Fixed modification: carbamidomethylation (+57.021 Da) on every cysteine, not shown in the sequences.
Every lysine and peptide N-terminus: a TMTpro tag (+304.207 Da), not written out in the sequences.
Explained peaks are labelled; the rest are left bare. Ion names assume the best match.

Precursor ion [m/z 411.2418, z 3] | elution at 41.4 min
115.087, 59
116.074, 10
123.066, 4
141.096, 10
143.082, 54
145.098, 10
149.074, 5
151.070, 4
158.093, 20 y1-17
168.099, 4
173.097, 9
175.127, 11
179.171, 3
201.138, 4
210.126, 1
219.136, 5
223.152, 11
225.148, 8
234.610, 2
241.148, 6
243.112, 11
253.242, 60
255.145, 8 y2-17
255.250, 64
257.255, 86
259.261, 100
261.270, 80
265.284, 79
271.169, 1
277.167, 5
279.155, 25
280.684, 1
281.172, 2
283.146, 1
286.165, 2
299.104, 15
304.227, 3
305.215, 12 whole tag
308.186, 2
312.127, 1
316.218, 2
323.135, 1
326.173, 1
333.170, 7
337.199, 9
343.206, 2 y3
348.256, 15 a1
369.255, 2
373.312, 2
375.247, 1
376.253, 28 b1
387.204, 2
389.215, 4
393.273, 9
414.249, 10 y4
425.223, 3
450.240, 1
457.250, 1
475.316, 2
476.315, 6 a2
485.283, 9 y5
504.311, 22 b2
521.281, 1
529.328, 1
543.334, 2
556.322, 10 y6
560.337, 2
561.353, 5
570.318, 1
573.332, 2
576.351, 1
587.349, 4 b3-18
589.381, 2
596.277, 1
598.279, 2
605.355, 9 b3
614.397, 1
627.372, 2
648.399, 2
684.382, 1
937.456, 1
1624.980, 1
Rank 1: AQTAAAAAPR [high]
Chemical formula: C46[13C]7H91N15[15N]2O16 | Monoisotopic mass: 1230.7005 Da | Mass error: +2.5 ppm | Organism: Cricetulus griseus | Order not fixed by the main ion series: A8-R10

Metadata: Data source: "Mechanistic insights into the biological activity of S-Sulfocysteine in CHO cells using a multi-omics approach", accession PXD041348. In terms of species, the sample is from Cricetulus griseus. Enzyme: trypsin. The mass spectrometer used for acquisition was timsTOF Pro.